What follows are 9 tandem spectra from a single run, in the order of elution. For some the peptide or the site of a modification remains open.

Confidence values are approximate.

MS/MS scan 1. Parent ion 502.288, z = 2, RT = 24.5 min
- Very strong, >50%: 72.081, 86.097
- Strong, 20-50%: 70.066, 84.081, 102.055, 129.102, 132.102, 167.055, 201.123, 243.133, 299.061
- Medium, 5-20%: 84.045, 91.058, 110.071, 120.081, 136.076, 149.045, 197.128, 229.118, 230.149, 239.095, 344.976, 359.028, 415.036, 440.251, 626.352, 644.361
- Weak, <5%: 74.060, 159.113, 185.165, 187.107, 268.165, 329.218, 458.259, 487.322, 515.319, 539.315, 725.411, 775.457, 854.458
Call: VETKVSVEL 0.85
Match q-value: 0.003
Precursor neutral mass: 1002.561 Da
Residues whose order the peaks leave open: V1-E2, T3-K4, V5-S6, V7-E8
Marked peaks: immonium V (72.081); immonium T (74.060); immonium E-H2O (84.045); immonium K-NH3 (84.081); immonium L/I (86.097); immonium E (102.055); y1+ (132.102); int. VS-CO (159.113); int. VS (187.107); a2+ (201.123); b2+ (229.118); int. TK (230.149); y2-H2O+ (243.133); int. TKV (329.218); b4-H2O+ (440.251); b4+ (458.259); b5-H2O+ (539.315); b6-H2O+ (626.352); b6+ (644.361); b7-H2O+ (725.411); y7+ (775.457); b8-H2O+ (854.458)

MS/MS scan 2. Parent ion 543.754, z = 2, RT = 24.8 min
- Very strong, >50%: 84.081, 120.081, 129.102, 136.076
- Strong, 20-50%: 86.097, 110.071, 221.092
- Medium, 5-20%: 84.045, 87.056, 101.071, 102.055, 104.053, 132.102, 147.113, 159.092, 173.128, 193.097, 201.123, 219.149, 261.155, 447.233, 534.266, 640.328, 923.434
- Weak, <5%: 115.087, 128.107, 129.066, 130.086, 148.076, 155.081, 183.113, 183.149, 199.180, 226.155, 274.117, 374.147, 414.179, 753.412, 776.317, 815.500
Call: YGANFSWNK 0.98
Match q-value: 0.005
Precursor neutral mass: 1085.493 Da
Residues whose order the peaks leave open: A3-F5
Marked peaks: immonium K-NH3 (84.081); immonium N (87.056); int. GA-CO (101.071); immonium F (120.081); int. GA (129.066); y1-H2O+ (129.102); y1-NH3+ (130.086); immonium Y (136.076); y1+ (147.113); immonium W (159.092); a2+ (193.097); b2+ (221.092); y2+ (261.155); b3-H2O+ (274.117); y3+ (447.233); y4+ (534.266); y8+ (923.434)

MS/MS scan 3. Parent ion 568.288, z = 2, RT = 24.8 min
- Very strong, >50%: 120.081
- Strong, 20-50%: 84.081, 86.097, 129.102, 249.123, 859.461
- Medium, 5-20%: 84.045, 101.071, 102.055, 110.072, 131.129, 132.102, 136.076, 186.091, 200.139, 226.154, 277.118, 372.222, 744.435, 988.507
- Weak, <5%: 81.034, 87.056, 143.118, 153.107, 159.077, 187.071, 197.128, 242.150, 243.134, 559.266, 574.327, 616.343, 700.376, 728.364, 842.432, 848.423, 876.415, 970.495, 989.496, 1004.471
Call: FEDGIRSAQL 0.95
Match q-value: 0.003
Precursor neutral mass: 1134.561 Da
Residues whose order the peaks leave open: G4-I5, R6-A8
Marked peaks: immonium E-H2O (84.045); immonium L/I (86.097); immonium Q (101.071); immonium E (102.055); immonium F (120.081); y1+ (132.102); int. SA (159.077); y2-H2O+ (242.150); y2-NH3+ (243.134); a2+ (249.123); b2+ (277.118); y5+ (574.327); y7+ (744.435); y8-NH3+ (842.432); a8+ (848.423); y8+ (859.461); b8+ (876.415); y9-H2O+ (970.495); y9+ (988.507); b9+ (1004.471)

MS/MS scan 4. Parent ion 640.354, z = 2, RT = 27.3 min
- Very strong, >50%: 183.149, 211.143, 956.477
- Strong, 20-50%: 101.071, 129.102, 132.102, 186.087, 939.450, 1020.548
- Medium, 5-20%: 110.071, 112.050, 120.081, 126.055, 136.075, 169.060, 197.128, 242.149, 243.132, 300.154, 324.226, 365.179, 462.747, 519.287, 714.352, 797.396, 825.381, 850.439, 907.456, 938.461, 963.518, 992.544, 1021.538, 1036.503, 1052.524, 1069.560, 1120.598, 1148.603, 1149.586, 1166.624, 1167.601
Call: LPLPREGAEGQI 0.98
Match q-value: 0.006
Precursor neutral mass: 1278.693 Da
Residues whose order the peaks leave open: P4-E9
Marked peaks: immonium Q (101.071); y1+ (132.102); a2+ (183.149); int. GQ (186.087); b2+ (211.143); y2-H2O+ (242.149); y2-NH3+ (243.132); y3-NH3+ (300.154); b3+ (324.226); y9-H2O+ (938.461); y9-NH3+ (939.450); y9+ (956.477); b9+ (963.518); a10+ (992.544); b10+ (1020.548); y10-NH3+ (1052.524); y10+ (1069.560); b11+ (1148.603); y11-NH3+ (1149.586); y11+ (1166.624)

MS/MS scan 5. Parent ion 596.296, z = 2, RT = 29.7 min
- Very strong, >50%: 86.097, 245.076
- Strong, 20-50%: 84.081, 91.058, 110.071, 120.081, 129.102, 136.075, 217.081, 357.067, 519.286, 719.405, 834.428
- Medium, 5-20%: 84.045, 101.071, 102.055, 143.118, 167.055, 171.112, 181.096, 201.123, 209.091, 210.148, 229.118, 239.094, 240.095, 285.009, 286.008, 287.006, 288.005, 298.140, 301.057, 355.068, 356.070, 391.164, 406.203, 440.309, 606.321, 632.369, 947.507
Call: DEIDSIGSSRL 0.98
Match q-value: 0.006
Precursor neutral mass: 1190.577 Da
Residues whose order the peaks leave open: D1-E2, G7-L11
Marked peaks: immonium E-H2O (84.045); immonium L/I (86.097); immonium E (102.055); int. IG-CO (143.118); int. IG (171.112); int. SI (201.123); a2+ (217.081); int. ID (229.118); b2+ (245.076); y5+ (519.286); y6+ (632.369); y7+ (719.405); y8+ (834.428); y9+ (947.507)

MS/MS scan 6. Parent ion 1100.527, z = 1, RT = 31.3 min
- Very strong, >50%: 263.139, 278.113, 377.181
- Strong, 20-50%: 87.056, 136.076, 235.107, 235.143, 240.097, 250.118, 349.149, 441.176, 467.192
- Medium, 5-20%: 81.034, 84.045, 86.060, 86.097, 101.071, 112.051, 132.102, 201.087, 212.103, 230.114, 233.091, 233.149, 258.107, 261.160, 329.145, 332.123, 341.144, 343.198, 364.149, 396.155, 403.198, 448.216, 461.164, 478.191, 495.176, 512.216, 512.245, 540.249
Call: VYNYAEQTL 0.98
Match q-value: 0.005
Precursor neutral mass: 1099.520 Da
Residues whose order the peaks leave open: V1-Y2, A5-Q7
Marked peaks: immonium E-H2O (84.045); immonium L/I (86.097); immonium N (87.056); immonium Q (101.071); y1+ (132.102); immonium Y (136.076); y2+ (233.149); a2+ (235.143); b2+ (263.139); int. AEQ (329.145); y3-H2O+ (343.198); int. NYA (349.149); int. YAE (364.149); b3+ (377.181); int. YNY (441.176); int. NYAE (478.191); int. YNYA (512.216); b4+ (540.249)

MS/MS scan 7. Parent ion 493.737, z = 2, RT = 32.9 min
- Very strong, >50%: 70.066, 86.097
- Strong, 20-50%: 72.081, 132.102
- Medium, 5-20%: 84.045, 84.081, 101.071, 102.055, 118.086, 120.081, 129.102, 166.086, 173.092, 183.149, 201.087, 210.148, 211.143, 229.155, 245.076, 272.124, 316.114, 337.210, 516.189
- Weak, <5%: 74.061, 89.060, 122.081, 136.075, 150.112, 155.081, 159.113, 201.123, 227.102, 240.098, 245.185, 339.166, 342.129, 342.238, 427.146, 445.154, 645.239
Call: AEAEDEPLL 0.99
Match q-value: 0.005
Precursor neutral mass: 985.459 Da
Residues whose order the peaks leave open: A1-E2, E4-D5
Marked peaks: immonium P (70.066); immonium E-H2O (84.045); immonium L/I (86.097); immonium E (102.055); y1+ (132.102); a2+ (173.092); int. PL-CO (183.149); b2+ (201.087); int. PL (211.143); int. EP (227.102); int. ED (245.076); y2+ (245.185); b3+ (272.124); int. AED (316.114); int. DEP (342.129); y3+ (342.238); int. EAED (445.154); b5+ (516.189); b6+ (645.239)

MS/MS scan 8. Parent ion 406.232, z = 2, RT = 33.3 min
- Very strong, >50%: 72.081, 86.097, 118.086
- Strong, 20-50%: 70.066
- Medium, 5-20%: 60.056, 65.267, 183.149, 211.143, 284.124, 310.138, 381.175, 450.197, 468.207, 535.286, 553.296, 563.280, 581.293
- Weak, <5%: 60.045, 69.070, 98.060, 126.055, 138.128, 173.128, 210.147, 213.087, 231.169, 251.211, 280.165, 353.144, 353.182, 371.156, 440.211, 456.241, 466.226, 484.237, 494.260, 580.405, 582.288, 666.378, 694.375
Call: PEGPSLLV 0.80
Precursor neutral mass: 810.449 Da
Marked peaks: immonium S (60.045); immonium P (70.066); immonium V (72.081); immonium L/I (86.097); y1+ (118.086); y2+ (231.169); b3+ (284.124); a4+ (353.182); int. EGPS (371.156); b4+ (381.175); a5+ (440.211); b5-H2O+ (450.197); b5+ (468.207); a6+ (553.296); b6-H2O+ (563.280); b6+ (581.293); a7+ (666.378); b7+ (694.375)

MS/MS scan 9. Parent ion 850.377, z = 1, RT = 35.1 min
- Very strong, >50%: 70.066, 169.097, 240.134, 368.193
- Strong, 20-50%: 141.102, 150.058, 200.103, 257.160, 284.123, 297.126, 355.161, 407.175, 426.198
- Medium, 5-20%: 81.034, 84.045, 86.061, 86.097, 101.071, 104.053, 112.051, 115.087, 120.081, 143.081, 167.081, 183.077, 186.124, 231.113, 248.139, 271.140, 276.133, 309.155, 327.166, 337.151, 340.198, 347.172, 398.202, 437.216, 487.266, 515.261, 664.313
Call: DAPAAQFM 0.99
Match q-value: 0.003
Precursor neutral mass: 849.370 Da
Residues whose order the peaks leave open: D1-A2
Marked peaks: immonium P (70.066); immonium Q-NH3 (84.045); immonium Q (101.071); immonium M (104.053); immonium F (120.081); y1+ (150.058); int. APA (240.134); int. AAQ (271.140); b3+ (284.123); y2+ (297.126); a4+ (327.166); b4-H2O+ (337.151); int. AQF (347.172); b4+ (355.161); int. PAAQ (368.193); a5+ (398.202); y3-H2O+ (407.175); b5+ (426.198); int. PAAQF (515.261); y6+ (664.313)

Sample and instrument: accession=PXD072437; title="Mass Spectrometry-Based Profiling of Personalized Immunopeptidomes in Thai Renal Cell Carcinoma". The sample material stems from Homo sapiens. Conditions of this sample: material: kidney tumour tissue; clinical group: renal cell carcinoma; extract: HLA class I immunopeptides (W6/32 immunoprecipitation); fraction: 2. Digestion protocol: none (no protease). Measured on Q Exactive HF.